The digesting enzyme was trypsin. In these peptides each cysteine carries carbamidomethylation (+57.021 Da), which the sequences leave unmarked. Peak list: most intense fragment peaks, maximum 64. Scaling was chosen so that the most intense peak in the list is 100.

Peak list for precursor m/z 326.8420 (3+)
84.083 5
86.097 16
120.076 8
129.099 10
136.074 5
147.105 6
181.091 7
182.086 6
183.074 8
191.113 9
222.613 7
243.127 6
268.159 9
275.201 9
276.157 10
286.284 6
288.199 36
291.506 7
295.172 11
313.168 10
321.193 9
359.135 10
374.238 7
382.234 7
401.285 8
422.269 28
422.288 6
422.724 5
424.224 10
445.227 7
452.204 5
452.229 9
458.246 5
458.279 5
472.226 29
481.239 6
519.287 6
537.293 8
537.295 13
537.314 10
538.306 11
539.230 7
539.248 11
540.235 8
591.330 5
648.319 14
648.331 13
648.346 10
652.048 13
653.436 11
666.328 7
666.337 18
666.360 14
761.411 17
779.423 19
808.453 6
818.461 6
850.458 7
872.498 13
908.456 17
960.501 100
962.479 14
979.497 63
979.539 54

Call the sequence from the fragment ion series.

Precursor at m/z 326.8420 and 3+, hence neutral mass 977.504 Da.

The y-ion series, read from the C-terminus, with a start of 19.018 (water plus a proton):
y2 275.201: +256.183 = perhaps K + K
y3 422.269: +147.068 = F
y4 537.295: +115.026 = perhaps D
y5 666.337: +129.042 = E
y6 779.423: +113.086 = L/I
y7 850.458: +71.035 = A
From the end of the y ladder to the whole peptide (MH+): 128.05 = Q

Result: QALE{115.026}F{256.183}, incomplete where a mass is shown. Read L as L or I.

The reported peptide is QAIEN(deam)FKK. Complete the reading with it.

115.026 Da is N(deam), whose residues add up to 115.027.
256.183 Da is KK, whose residues add up to 256.190.
Calculated mass 977.518 Da; observed 977.504 Da.

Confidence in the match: 90%
Ion assignments: 422.269 [y3], 779.423 [y6], 666.337 [y5], 761.411 [y6-18], 86.097 [imm. L/I], 537.295 [y4], 648.331 [y5-18], 295.172 [b3-18], 275.201 [y2], 183.074 [b2-17], 120.076 [imm. F], 539.230 [b5-18], 850.458 [y7], 519.287 [y4-18]